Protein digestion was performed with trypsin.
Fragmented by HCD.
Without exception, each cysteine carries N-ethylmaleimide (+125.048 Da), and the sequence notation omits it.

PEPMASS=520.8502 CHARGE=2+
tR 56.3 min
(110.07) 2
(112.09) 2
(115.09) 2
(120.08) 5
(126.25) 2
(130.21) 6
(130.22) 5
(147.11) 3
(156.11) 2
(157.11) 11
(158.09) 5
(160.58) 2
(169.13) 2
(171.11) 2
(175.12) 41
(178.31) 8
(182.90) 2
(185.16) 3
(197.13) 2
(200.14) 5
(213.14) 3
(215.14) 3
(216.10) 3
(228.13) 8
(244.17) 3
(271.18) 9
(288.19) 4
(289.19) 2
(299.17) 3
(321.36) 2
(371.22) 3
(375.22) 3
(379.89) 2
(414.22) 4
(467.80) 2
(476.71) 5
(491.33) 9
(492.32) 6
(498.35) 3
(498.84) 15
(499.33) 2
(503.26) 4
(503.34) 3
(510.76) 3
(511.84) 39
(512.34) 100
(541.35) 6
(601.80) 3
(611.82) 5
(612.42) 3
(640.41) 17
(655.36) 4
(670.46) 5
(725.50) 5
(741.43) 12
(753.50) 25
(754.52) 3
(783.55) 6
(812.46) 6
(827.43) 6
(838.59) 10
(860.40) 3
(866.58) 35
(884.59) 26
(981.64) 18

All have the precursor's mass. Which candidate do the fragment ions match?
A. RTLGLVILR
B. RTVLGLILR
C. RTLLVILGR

Final answer: A, RTLGLVILR. Matched b and y ions: 9 for A, 6 for B and 5 for C.

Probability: 0.99
Fragment annotation:
512.34,p-NH3++
175.12,y1+
511.84,p-H2O++
866.58,b8+
884.59,y8+
753.50,b7+
640.41,b6+
157.11,y1-H2O+
838.59,a8+
271.18,b5++
783.55,y7+
541.35,b5+
725.50,a7+
158.09,y1-NH3+
670.46,y6+
612.42,a6+
215.14,internal TL
171.11,internal LG
197.13,internal TL-H2O
112.09,immonium R-NH3